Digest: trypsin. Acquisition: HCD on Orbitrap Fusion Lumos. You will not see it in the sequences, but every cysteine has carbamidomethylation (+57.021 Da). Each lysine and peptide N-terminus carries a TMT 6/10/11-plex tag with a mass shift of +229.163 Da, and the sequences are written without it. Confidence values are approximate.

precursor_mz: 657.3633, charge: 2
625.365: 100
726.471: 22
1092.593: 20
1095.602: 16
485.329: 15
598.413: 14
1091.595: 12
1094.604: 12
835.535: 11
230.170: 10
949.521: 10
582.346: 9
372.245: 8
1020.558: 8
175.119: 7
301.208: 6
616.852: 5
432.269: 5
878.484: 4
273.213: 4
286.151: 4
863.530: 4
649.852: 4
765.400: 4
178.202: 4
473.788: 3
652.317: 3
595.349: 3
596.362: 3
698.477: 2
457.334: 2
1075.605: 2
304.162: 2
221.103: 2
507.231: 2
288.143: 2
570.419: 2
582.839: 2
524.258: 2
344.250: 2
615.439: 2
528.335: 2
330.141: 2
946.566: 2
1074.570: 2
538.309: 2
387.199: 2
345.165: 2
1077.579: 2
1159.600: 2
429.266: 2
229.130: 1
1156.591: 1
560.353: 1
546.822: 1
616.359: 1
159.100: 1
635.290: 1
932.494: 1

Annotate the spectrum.
175.12 = y1, 230.17 = cleaved tag, 273.21 = a1, 286.15 = y2-H2O, 301.21 = b1, 304.16 = y2, 344.25 = a2, 372.25 = b2, 387.20 = y3-CH4SO, 432.27 = b6^2+, 457.33 = a3, 485.33 = b3, 524.26 = y4-CH4SO, 570.42 = a4, 598.41 = b4, 625.37 = precursor-CH4SO^2+, 652.32 = y5-CH4SO, 698.48 = a5, 726.47 = b5, 765.40 = y6-CH4SO, 835.54 = a6, 863.53 = b6, 878.48 = y7-CH4SO, 946.57 = b7-CH4SO, 949.52 = y8-CH4SO, 1075.61 = b8-CH4SO

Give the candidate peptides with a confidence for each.
AALIQHM[Oxidation]ER, secure

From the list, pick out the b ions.
b1, b2, b3, b4, b5 and b6.

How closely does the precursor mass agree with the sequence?
Against the calculated m/z of 657.3635, the error is -0.3 ppm.

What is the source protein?
Alanine--glyoxylate aminotransferase 2, mitochondrial (Agxt2, Q3UEG6), residues 502 to 510.